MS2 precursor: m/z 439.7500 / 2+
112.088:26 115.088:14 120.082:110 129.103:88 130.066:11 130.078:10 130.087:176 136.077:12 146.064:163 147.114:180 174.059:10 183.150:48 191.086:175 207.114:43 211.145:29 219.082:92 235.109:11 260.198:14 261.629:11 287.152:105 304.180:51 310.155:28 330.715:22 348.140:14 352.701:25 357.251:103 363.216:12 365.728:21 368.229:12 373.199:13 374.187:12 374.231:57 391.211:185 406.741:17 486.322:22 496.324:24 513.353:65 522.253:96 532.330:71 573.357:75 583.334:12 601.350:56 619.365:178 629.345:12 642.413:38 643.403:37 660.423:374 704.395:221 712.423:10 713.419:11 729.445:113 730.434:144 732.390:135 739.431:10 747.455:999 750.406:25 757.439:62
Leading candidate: MSFRPIK
Certainty: 90%
Runners-up: none
Modified residues: none
Monoisotopic mass: 877.4844 Da
Precursor mass error: +1.2 ppm
Matched intensity: 79%
Bonds covered: 6 of 6
Taxon: Homo sapiens
Residues whose order the peaks leave open: none
Annotation:
112.088 → imm(R-NH3)
120.082 → imm(F)
129.103 → y1-H2O
130.087 → y1-NH3
147.114 → y1
183.150 → internal PI-CO
191.086 → a2
207.114 → internal SF-CO
211.145 → internal PI
219.082 → b2
235.109 → internal SF
260.198 → y2
261.629 → b4 2+
304.180 → internal FR
310.155 → b5 2+
330.715 → y5 2+
348.140 → b3-H2O
357.251 → y3
373.199 → internal SFR-H2O
374.231 → y6 2+
391.211 → internal SFR
496.324 → y4-NH3
513.353 → y4
522.253 → b4
643.403 → y5-NH3
660.423 → y5
704.395 → a6
729.445 → y6-H2O
730.434 → y6-NH3
732.390 → b6
747.455 → y6

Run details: organism=Homo sapiens. Fragmentation mode: HCD.